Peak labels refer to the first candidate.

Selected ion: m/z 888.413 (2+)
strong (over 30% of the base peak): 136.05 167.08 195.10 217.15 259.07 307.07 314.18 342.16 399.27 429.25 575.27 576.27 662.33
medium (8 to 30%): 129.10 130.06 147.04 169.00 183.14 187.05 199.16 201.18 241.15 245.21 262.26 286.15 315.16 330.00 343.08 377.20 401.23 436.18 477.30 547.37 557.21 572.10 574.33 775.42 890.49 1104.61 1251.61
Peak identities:
- 575.27: y5
- 576.27: y5 iso1
- 662.33: y6
- 245.21: y2-NH3
- 130.06: y1-NH3
- 1251.61: y11
- 262.26: y2
- 1104.61: y10
- 890.49: y8
- 147.04: y1
- 183.14: b2-H3PO4
- 557.21: y5-H2O
- 377.20: y3
- 574.33: b5-H3PO4
- 129.10: y1-H2O
- 775.42: y7
Candidates, best first:
#1 LS(ph)PFFTLDLSPTDDK (confidence 0.99)
Modifications: phosphorylation on S2 | Elemental formula: C78H119N16O29P | Intensity explained: 38% | Cleavages seen: 9 of 14 | Source protein: Rho GTPase-activating protein 32 (Arhgap32, Q811P8) | Taxon: Mus musculus | Order not shown by the fragments: L1-F4, T6-L7, P11-T12

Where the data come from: Biological source: Mus musculus. Data acquired on Orbitrap Fusion Lumos. Fragment m/z values are accurate only to about 0.5.